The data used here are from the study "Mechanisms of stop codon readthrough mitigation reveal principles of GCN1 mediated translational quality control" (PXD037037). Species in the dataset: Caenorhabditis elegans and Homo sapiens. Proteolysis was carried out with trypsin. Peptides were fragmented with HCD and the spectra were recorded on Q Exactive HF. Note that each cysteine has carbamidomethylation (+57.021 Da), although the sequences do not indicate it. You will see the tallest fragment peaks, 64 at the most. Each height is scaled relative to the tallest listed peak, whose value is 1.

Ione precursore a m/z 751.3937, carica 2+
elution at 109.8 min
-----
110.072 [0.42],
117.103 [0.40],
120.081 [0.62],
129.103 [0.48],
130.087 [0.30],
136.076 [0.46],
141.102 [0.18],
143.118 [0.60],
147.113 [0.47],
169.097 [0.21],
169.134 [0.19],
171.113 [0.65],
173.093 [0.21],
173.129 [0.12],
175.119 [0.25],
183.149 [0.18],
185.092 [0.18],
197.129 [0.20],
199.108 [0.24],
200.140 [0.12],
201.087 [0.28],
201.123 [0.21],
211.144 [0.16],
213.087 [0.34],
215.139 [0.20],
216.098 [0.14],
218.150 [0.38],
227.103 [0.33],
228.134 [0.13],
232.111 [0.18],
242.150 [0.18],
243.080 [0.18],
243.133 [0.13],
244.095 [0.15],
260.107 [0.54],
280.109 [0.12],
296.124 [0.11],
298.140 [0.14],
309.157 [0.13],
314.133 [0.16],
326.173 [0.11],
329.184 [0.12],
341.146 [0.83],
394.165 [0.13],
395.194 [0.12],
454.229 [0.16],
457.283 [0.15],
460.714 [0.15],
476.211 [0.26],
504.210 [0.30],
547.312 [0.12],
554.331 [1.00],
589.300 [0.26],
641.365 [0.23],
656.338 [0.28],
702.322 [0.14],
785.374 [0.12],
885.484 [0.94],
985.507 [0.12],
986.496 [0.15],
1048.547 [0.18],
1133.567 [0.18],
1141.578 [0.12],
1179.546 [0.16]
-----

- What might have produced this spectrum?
  IPDQYPFSPPNVK
Estimated probability: 99%

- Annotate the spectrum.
  y1	147.11
y4	457.28
y5	554.33
y6	641.37
y8	885.48
y9	1048.55
b2	211.14
b3	326.17
b4	454.23
y1-H2O	129.10
y1-NH3	130.09
a2	183.15
internal PPN	309.16
internal PDQ	341.15
internal PDQY	504.21
imm F	120.08
imm Y	136.08

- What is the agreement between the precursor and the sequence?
  A theoretical m/z of 751.3879 puts the error at +7.7 ppm.